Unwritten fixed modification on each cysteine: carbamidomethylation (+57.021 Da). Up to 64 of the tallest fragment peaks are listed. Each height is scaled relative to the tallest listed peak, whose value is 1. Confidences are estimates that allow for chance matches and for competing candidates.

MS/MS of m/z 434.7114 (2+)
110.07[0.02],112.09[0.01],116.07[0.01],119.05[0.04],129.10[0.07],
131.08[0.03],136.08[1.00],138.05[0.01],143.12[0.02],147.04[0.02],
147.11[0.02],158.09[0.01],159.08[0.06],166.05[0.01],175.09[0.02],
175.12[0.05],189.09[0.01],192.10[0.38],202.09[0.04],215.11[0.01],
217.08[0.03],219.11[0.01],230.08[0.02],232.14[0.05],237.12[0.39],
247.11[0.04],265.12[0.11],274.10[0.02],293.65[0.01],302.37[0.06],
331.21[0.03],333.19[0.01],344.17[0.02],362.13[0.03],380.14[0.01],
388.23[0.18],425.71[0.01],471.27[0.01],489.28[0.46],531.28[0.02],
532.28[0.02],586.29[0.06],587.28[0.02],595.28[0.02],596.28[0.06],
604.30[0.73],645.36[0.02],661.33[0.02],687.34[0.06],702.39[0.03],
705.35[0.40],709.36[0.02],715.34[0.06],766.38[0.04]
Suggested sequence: YTDTGVGR
Conf.: near certain
Monoisotopic mass: 867.4086 Da; Share of listed intensity explained: 78%; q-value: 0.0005; Measured neutral mass: 867.408 Da; Order not fixed by the main ion series: none
Labelled peaks: {"112.09": "R-NH3 immonium", "131.08": "internal TG-CO", "136.08": "Y immonium", "158.09": "y1-NH3+", "159.08": "internal TG", "175.12": "y1+", "189.09": "internal TD-CO", "215.11": "y2-NH3+", "217.08": "internal TD", "232.14": "y2+", "237.12": "a2+", "247.11": "b2-H2O+", "265.12": "b2+", "274.10": "internal DTG", "293.65": "y6-H2O++", "331.21": "y3+", "344.17": "y7-H2O++", "362.13": "b3-H2O+", "380.14": "b3+", "388.23": "y4+", "425.71": "precursor-H2O++", "471.27": "y5-H2O+", "489.28": "y5+", "586.29": "y6-H2O+", "587.28": "y6-NH3+", "604.30": "y6+", "687.34": "y7-H2O+", "705.35": "y7+"}

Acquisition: The analysed material came from Legionella pneumophila. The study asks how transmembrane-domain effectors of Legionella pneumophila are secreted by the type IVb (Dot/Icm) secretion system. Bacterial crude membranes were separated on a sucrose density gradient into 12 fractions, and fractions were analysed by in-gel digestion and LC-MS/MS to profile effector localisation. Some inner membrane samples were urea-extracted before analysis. Cleavage enzyme: trypsin. These are HCD spectra acquired on Q Exactive.